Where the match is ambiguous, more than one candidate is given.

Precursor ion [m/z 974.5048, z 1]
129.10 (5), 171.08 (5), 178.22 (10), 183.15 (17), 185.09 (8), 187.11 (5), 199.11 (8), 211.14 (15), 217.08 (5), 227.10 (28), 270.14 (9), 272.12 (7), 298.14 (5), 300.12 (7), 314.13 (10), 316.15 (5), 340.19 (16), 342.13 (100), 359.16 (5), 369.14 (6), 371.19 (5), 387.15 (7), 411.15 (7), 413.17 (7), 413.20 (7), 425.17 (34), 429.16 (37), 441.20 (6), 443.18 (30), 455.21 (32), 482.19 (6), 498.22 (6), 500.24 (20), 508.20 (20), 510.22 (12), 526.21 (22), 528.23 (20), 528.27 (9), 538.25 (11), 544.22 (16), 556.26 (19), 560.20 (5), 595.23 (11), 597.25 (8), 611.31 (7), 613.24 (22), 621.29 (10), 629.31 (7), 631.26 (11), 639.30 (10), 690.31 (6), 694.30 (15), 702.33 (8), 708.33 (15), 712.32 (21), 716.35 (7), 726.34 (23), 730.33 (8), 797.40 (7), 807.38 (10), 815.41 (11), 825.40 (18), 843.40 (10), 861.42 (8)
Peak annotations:
- a2, 183.15
- b2, 211.14
- b3, 340.19
- int(PED), 342.13
- int(PEDT), 443.18
- b4, 455.21
- a5, 528.27
- b5-H2O, 538.25
- int(PEDTT), 544.22
- b5, 556.26
- int(PEDTTS), 631.26
- b6-H2O, 639.30
- a8, 815.41
- b8-H2O, 825.40
- b8, 843.40
- y8, 861.42
Best match: LPEDTTSVL (99%)
Modifications: none
Calculated mass: 973.4968 Da
Mass error: +0.8 ppm
Share of listed intensity explained: 38%
Backbone bonds with an ion: 6 of 8
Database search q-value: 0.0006
Protein: Protein furry homolog-like (FRYL, O94915)
Taxon: Homo sapiens
Residues whose order the peaks leave open: T6-V8

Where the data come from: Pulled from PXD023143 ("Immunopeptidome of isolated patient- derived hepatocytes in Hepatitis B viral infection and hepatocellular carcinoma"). Origin (species): Homo sapiens. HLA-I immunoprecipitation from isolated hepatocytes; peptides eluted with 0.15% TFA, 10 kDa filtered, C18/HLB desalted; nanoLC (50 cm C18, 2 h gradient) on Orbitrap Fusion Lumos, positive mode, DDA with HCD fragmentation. Experimental condition: extract: HLA-I bound peptides (immunoprecipitation). Digestion protocol: none (no protease). Tandem mass spectra were obtained on Orbitrap Fusion Lumos by means of HCD fragmentation.